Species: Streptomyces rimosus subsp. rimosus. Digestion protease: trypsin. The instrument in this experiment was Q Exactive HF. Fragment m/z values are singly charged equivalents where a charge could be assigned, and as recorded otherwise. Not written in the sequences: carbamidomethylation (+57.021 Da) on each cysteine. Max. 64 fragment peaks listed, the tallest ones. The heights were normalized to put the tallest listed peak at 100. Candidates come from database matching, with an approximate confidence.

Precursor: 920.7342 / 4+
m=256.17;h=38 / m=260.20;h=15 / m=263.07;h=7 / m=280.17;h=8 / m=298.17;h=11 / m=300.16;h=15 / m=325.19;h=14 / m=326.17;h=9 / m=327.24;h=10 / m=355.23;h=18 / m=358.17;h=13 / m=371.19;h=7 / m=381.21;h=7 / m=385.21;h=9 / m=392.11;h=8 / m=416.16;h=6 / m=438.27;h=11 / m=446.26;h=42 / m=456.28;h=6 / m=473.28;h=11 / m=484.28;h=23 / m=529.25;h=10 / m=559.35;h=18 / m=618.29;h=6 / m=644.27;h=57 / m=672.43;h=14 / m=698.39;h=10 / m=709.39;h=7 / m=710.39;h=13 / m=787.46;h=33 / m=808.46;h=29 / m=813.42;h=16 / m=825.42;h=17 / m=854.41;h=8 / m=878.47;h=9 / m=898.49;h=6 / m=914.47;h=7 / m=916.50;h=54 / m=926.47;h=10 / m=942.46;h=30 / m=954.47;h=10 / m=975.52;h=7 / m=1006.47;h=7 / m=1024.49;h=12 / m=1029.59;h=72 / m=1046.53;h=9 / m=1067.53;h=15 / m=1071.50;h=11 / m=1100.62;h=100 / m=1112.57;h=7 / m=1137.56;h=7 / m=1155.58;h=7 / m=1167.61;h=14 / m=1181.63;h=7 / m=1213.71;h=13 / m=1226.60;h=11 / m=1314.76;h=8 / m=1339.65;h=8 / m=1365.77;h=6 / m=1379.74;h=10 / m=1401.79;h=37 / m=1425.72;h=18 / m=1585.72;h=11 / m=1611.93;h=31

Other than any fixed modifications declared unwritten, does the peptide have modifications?
Yes. To report: oxidation on M11.

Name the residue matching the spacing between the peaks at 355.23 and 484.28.
The residue mass of glutamate (E) is 129.04, which matches the gap of 129.05.

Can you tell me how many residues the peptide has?
34 residues.

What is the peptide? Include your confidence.
AIAVEPQVLLM[Oxidation]DEPCSALDPISTLAIEDLIGELK
Est. probability: 99%
Alternative assignments: n/a

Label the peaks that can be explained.
- 1100.62: y10
- 1029.59: y9
- 644.27: internal PCSALD
- 916.50: y8
- 446.26: y4
- 256.17: b3
- 1401.79: y13
- 787.46: y7
- 1611.93: y15
- 808.46: b8
- 484.28: b5
- 355.23: b4
- 559.35: y5
- 1425.72: b13
- 300.16: internal AVE
- 260.20: y2
- 672.43: y6
- 325.19: internal PQV
- 1213.71: y11
- 438.27: internal PQVL
- 298.17: internal PIS
- 327.24: a4
- 529.25: internal PCSAL
- 1314.76: y12
- 280.17: internal PIS-H2O
- 392.11: internal M[Oxidation]DE
- 263.07: internal M[Oxidation]D
- 709.39: b7
- 898.49: y8-H2O
- 416.16: internal PCSA
- 456.28: a5

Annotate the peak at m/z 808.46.
Identity of m/z 808.46: b8 - the first 8 residues (AIAVEPQV), charge 1+.